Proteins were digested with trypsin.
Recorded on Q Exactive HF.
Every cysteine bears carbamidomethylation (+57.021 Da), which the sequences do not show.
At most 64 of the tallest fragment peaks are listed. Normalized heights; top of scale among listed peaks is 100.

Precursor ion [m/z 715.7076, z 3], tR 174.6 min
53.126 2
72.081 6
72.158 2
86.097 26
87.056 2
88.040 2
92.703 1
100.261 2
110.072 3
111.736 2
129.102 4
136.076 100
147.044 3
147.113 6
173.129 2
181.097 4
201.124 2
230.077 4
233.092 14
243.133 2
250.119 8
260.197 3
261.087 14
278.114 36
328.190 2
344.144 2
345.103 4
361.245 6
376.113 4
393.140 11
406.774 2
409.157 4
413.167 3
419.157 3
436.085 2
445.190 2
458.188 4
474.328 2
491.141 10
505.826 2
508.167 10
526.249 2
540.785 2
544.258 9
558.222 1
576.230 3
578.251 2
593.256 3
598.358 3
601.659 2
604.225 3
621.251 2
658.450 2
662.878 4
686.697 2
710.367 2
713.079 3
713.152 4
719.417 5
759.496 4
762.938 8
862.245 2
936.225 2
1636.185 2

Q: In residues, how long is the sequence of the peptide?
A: 19 amino acid residues.

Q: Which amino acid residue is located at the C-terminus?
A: The residue is lysine (K).

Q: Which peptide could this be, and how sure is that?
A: YNDDLSLEDAIHTALLTLK
Certainty: 99%
Also possible: none in contention

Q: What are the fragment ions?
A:
* 147.113 = y1
* 260.197 = y2
* 361.245 = y3
* 474.328 = y4
* 658.450 = y6
* 759.496 = y7
* 598.358 = y11^2+
* 662.878 = y12^2+
* 719.417 = y13^2+
* 762.938 = y14^2+
* 278.114 = b2
* 393.140 = b3
* 508.167 = b4
* 621.251 = b5
* 129.102 = y1-H2O
* 261.087 = b2-NH3
* 376.113 = b3-NH3
* 491.141 = b4-NH3
* 604.225 = b5-NH3
* 250.119 = a2
* 593.256 = a5
* 173.129 = internal LS-CO
* 201.124 = internal LS
* 230.077 = internal ND
* 243.133 = internal LE
* 344.144 = internal DDL
* 345.103 = internal NDD
* 445.190 = internal SLED
* 458.188 = internal NDDL
* 86.097 = L/I immonium
* 87.056 = N immonium
* 88.040 = D immonium
* 110.072 = H immonium
* 136.076 = Y immonium

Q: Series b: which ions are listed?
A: b2, b3, b4 and b5.